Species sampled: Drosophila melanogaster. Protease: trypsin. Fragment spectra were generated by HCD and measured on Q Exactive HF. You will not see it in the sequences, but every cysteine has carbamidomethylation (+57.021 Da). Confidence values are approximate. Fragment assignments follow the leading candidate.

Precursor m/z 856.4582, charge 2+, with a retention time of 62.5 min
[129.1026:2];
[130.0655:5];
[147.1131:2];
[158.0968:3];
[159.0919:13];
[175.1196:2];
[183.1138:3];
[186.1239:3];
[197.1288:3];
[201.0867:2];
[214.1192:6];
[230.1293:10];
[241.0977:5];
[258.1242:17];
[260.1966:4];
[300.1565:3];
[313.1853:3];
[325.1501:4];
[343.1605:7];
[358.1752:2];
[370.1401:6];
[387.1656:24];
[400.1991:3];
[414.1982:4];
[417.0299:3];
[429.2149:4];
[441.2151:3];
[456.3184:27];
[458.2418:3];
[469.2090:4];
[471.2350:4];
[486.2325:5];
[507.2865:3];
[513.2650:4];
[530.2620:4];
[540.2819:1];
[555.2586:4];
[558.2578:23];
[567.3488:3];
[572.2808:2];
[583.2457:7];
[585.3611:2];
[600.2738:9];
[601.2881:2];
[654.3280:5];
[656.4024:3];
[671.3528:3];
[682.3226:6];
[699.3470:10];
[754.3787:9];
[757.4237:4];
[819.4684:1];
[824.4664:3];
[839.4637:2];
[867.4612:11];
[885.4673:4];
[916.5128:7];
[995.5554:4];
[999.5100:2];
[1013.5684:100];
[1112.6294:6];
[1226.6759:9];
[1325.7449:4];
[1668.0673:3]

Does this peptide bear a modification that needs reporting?
Modifications to report: none.

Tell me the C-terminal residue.
K, that is, lysine.

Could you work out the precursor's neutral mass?
That works out to 1710.902 Da: (m/z − 1.00728) × 2.

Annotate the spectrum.
147.1131 [y1 +K], 260.1966 [y2 +I], 456.3184 [y4 +PV], 585.3611 [y5 +E], 656.4024 [y6 +A], 819.4684 [y7 +Y], 916.5128 [y8 +P], 1013.5684 [y9 +P], 507.2865 [y9 2+], 1112.6294 [y10 +V], 1226.6759 [y11 +N], 1325.7449 [y12 +V], 258.1242 [b2 +WA], 387.1656 [b3 +E], 486.2325 [b4 +V], 600.2738 [b5 +N], 699.3470 [b6 +V], 129.1026 [y1-H2O], 567.3488 [y5-H2O], 995.5554 [y9-H2O], 583.2457 [b5-NH3], 682.3226 [b6-NH3], 230.1293 [a2], 458.2418 [a4], 572.2808 [a5], 671.3528 [a6], 186.1239 [internal-VN-CO], 197.1288 [internal-VP], 201.0867 [internal-AE], 214.1192 [internal-VN], 300.1565 [internal-AEV], 313.1853 [internal-VNV], 325.1501 [internal-EVN-H2O], 343.1605 [internal-EVN], 358.1752 [internal-PPY], 414.1982 [internal-AEVN], 429.2149 [internal-PPYA], 558.2578 [internal-PPYAE], 159.0919 [imm. W]

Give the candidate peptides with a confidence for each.
WAEVNVPPYAEPVIK - 99%

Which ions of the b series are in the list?
b2, b3, b4, b5 and b6.

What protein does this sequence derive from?
AT01533p (Tmem214, Q9VKM7), residues 552 to 566.

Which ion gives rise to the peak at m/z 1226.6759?
The ion observed at m/z 1226.6759 is y11. It represents the last 11 residues (NVPPYAEPVIK), charge 1+.